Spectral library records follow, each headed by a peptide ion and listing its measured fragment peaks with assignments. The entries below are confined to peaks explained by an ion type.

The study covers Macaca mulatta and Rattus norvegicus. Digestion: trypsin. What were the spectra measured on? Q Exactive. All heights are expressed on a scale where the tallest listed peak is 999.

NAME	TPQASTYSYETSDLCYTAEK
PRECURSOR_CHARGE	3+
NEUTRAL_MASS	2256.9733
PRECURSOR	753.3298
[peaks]
171.113 = 88 a2
189.086 = 75 int(ST)
226.119 = 274 int(PQ)
251.101 = 92 int(YS)
258.144 = 125 y2-18
276.156 = 89 y2
293.112 = 111 int(YE)
297.154 = 270 int(PQA)
347.191 = 142 y3
384.186 = 83 int(PQAS)
398.202 = 131 b4
448.240 = 395 y4
467.225 = 139 b5-18
485.234 = 107 b5
568.268 = 135 b6-18
586.281 = 103 b6
611.302 = 344 y5
714.311 = 999 y6
818.361 = 597 b8-18
827.392 = 470 y7
836.377 = 319 b8
942.421 = 685 y8
1029.455 = 808 y9
1128.477 = 349 b10
1130.498 = 480 y10
1259.549 = 96 y11
Estimated confidence: confident

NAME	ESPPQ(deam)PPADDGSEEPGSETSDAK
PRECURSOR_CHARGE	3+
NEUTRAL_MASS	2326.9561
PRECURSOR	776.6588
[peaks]
195.112 = 69 int(PP)
199.071 = 77 b2-18
200.138 = 83 y2-18
213.087 = 43 int(ET-18)
217.081 = 48 b2
218.149 = 196 y2
227.102 = 94 int(PQ(deam))
231.097 = 53 int(ET)
241.081 = 120 int(EE-18)
259.090 = 96 int(EE)
266.149 = 51 int(PPA)
296.123 = 95 b3-18
324.153 = 525 int(PPQ(deam))
381.175 = 98 int(PPAD)
393.174 = 39 b4-18
420.204 = 57 y4
437.198 = 42 y9-18^2
446.204 = 311 y9^2
496.202 = 108 int(PPADD)
521.256 = 108 y5
540.228 = 89 b5
650.295 = 55 y6
737.327 = 87 y7
794.350 = 183 y8
873.391 = 65 y9-18
885.864 = 54 y18-18^2
891.401 = 999 y9
894.871 = 248 y18^2
1002.437 = 58 y10-18
1020.446 = 91 y10
1092.447 = 94 b11
1149.491 = 56 y11
Estimated confidence: probable
Close rivals: ESPPQPPADDGSEEPGSETSDAK as its M+1 isotope, unlikely

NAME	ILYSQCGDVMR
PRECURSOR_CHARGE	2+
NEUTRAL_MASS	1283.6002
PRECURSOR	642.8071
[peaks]
101.071 = 111 immonium Q
136.075 = 561 immonium Y
175.118 = 192 y1
199.180 = 906 a2
216.096 = 34 int(SQ)
223.107 = 91 int(YS-28)
227.174 = 566 b2
251.101 = 29 int(YS)
306.158 = 30 y2
395.666 = 34 y7-18^2
405.226 = 278 y3
577.272 = 177 y5
680.283 = 422 y6
791.308 = 126 y7-17
808.339 = 209 y7
877.362 = 25 y8-18
878.345 = 32 y8-17
895.371 = 801 y8
1040.422 = 67 y9-18
1041.408 = 30 y9-17
1058.434 = 999 y9
1171.508 = 103 y10
Estimated confidence: confident

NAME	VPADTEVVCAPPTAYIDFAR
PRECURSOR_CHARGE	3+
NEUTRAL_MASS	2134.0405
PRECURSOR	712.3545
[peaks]
169.097 = 67 int(PA)
169.133 = 38 a2
175.118 = 138 y1
195.112 = 54 int(PP)
197.128 = 36 b2
203.084 = 45 int(VC)
268.164 = 46 b3
278.148 = 152 int(PPT-18)
284.123 = 183 int(PAD)
296.158 = 90 int(PPT)
330.164 = 36 int(TEV)
367.197 = 41 int(APPT)
383.188 = 64 b4
385.170 = 92 int(PADT)
393.223 = 412 y3
433.207 = 34 int(PTAY)
445.190 = 41 int(DTEV)
484.238 = 37 b5
508.250 = 170 y4
514.213 = 234 int(PADTE)
527.272 = 119 y9^2
530.259 = 38 int(PPTAY)
566.789 = 119 y10-18^2
575.796 = 516 y10^2
585.282 = 53 a6
595.269 = 116 b6-18
613.280 = 514 b6
621.334 = 255 y5
694.341 = 83 b7-18
784.395 = 392 y6
811.419 = 180 b8
855.431 = 331 y7
914.428 = 248 b9
938.463 = 34 y8-18
939.462 = 38 y8-17
956.479 = 324 y8
985.462 = 248 b10
1035.522 = 316 y9-18
1053.532 = 999 y9
1132.578 = 130 y10-18
1150.587 = 352 y10
1306.622 = 37 y12-18
1324.626 = 36 y12
Estimated confidence: confident

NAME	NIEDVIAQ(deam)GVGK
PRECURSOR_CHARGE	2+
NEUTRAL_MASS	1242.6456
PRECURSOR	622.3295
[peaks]
86.096 = 611 immonium L/I
87.056 = 23 a1
88.039 = 96 immonium D
102.055 = 99 immonium E
129.102 = 216 y1-18
130.085 = 28 y1-17
147.112 = 90 y1
173.091 = 21 int(AQ(deam)-28)
186.123 = 20 y2-18
187.107 = 21 y2-17
200.138 = 999 a2
201.086 = 29 int(AQ(deam))
204.133 = 110 y2
211.107 = 23 b2-17
215.138 = 26 int(IE-28)
228.133 = 251 b2
243.133 = 22 int(IE)
303.202 = 25 y3
344.142 = 60 int(EDV)
357.174 = 58 b3
360.223 = 184 y4
455.173 = 28 b4-17
472.203 = 53 b4
489.263 = 103 y5
560.298 = 155 y6
673.381 = 165 y7
772.449 = 54 y8
887.476 = 151 y9
1016.519 = 351 y10
Estimated confidence: confident